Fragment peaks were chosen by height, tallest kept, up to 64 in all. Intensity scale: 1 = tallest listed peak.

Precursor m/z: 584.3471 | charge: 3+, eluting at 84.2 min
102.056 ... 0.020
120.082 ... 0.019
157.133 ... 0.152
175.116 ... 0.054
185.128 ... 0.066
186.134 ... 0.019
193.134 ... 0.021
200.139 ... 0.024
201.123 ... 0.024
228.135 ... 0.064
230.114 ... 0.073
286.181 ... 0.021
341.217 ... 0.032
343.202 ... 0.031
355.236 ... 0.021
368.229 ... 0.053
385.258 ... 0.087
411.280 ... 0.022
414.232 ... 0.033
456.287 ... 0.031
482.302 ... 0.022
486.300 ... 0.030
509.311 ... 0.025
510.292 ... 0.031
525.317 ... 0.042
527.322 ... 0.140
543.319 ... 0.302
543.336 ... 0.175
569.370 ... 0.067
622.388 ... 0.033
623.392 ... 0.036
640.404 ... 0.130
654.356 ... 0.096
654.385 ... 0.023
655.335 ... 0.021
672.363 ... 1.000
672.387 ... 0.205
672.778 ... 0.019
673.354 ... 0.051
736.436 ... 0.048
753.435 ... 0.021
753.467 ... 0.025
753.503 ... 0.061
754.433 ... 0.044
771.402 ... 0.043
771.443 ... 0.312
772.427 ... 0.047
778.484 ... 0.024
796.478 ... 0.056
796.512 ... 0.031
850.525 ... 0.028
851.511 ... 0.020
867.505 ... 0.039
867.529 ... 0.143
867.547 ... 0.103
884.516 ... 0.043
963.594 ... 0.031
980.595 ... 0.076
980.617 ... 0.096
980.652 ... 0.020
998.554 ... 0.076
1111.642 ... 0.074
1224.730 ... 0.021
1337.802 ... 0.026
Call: AITQLILNLVEGTPIR
Reliability: almost certain, 99%
Other possibilities: -
Calculated monoisotopic mass: 1750.0353 Da
Explained intensity: 72%
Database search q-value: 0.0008
Measured neutral mass: 1750.019 Da
Order not shown by the fragments: A1-I2, P14-I15
Annotated peaks: 672.363: y6; 771.443: y7; 543.319: y5; 157.133: a2; 867.529: b8; 527.322: b5; 640.404: b6; 654.356: y6-H2O; 980.617: b9; 385.258: y3; 998.554: y9; 1111.642: y10; 230.114: int(TQ); 185.128: b2; 228.135: int(LN); 175.116: y1; 368.229: y3-NH3; 884.516: y8; 525.317: y5-H2O; 867.505: y8-NH3; 622.388: b6-H2O; 414.232: b4; 341.217: int(ILN); 510.292: b5-NH3; 963.594: b9-NH3; 486.300: y4; 1337.802: y12; 509.311: b5-H2O; 200.139: int(LN-CO); 655.335: y6-NH3; 1224.730: y11; 355.236: int(QLI); 193.134: y3++; 286.181: b3; 753.435: y7-H2O; 102.056: immonium E

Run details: Cleaved with trypsin. These spectra were measured on Orbitrap Fusion.